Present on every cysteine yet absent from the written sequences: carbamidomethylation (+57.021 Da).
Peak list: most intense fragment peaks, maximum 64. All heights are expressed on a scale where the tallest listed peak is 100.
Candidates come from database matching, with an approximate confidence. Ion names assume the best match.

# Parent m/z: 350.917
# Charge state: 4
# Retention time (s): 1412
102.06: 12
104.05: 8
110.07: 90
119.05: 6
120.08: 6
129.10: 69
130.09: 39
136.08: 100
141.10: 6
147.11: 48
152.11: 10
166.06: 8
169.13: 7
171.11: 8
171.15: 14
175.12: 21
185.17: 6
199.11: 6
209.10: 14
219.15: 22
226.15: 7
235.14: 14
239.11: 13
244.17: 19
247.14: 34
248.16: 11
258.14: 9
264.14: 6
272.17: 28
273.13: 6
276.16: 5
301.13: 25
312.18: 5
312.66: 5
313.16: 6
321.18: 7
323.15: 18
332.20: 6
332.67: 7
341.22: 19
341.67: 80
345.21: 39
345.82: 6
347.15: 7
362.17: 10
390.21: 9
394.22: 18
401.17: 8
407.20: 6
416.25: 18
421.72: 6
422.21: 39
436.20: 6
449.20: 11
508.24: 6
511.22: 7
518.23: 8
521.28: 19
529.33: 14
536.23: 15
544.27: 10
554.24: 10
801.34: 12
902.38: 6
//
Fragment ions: 147.11 y1, 276.16 y2, 407.20 y3, 801.34 y6, 401.17 y6^2, 902.38 y7, 347.15 y8^3, 129.10 y1-18, 130.09 y1-17, 258.14 y2-18, 511.22 y8-18^2, 554.24 b9-18^2, 171.15 a2, 102.06 immonium E, 104.05 immonium M, 110.07 immonium H, 136.08 immonium Y
First choice: VVYHTPCHMEK
Certainty: 0.99
Molecular formula: C61H93N17O17S2 | Calculated monoisotopic mass: 1399.6377 Da | Explained intensity: 40% | Measured neutral mass: 1399.639 Da

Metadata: Proteolysis: trypsin. Note that the data were acquired on Q Exactive HF with HCD fragmentation.